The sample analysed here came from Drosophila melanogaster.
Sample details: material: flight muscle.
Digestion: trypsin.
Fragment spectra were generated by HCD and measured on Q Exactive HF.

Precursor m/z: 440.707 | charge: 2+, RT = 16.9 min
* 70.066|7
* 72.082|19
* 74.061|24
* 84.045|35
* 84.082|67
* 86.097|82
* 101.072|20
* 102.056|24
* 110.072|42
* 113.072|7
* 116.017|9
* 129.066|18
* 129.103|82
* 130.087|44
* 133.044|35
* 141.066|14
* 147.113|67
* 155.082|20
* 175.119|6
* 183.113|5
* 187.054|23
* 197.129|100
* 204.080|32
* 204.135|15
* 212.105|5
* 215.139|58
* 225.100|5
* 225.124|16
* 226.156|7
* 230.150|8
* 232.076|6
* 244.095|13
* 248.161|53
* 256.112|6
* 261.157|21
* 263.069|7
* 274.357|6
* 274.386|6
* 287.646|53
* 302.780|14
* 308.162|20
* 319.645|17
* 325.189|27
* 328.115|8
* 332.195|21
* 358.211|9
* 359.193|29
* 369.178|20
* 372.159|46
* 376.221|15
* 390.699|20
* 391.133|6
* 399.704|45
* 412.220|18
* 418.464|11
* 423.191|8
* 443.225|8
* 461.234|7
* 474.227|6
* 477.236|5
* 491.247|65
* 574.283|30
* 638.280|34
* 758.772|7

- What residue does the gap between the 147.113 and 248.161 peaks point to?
  Between the peaks lies a gap of 101.048, matching threonine (T), for which the residue mass is 101.048.

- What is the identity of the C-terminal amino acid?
  That is lysine (K).

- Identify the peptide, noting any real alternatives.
    ELM[+15.9949]DQTK (90%)
  EIM[+15.9949]DQTK (10%)

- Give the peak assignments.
  y1-H2O: 129.103
immonium L/I: 86.097
y1: 147.113
immonium K-NH3: 84.082
y4: 491.247
a2: 215.139
y5-CH4SO(2+): 287.646
y2: 248.161
b3-H2O: 372.159
y1-NH3: 130.087
immonium E-H2O: 84.045
y5: 638.280
y5-CH4SO: 574.283
y3-NH3: 359.193
a1: 102.056
immonium T: 74.061
immonium Q: 101.072
y5(2+): 319.645
b2-H2O: 225.124
y3: 376.221
y3-H2O: 358.211
y2-H2O: 230.150

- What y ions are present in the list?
  y1, y2, y3, y4 and y5.